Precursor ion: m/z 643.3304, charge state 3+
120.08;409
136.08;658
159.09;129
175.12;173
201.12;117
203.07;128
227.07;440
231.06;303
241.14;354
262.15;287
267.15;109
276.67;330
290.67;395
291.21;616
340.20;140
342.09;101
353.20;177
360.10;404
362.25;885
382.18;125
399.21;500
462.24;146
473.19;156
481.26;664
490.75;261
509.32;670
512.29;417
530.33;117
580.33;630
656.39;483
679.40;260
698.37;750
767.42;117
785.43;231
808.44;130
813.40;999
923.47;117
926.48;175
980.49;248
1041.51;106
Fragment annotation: {"362.25": "y2+", "509.32": "y3+", "481.26": "b3+", "136.08": "imm(Y)", "580.33": "b4+", "291.21": "y1+", "656.39": "y4+", "120.08": "imm(F)", "290.67": "b4++", "241.14": "b3++", "490.75": "b8++", "679.40": "b5+", "980.49": "b8+", "785.43": "y5+", "353.20": "b2+", "462.24": "b7++", "340.20": "b5++", "808.44": "b6+", "767.42": "y5-H2O+", "923.47": "b7+"}
Match: (itraq4)-AHQVVEDGYEFFAK(itraq4) [0.99]
Monoisotopic mass: 1926.9719 Da; Mass error: -1.3 ppm; Intensity explained: 56%; Bond coverage: 12 of 13; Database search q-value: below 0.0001; Neutral mass: 1926.969 Da; Order taken from the database: A1-H2

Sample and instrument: The sample was sourced from Mus musculus. Sample details: material: sperm; itraq mix: Cmtm4 knockout and wild type. Proteins were subjected to digestion with trypsin. Acquired on Q Exactive.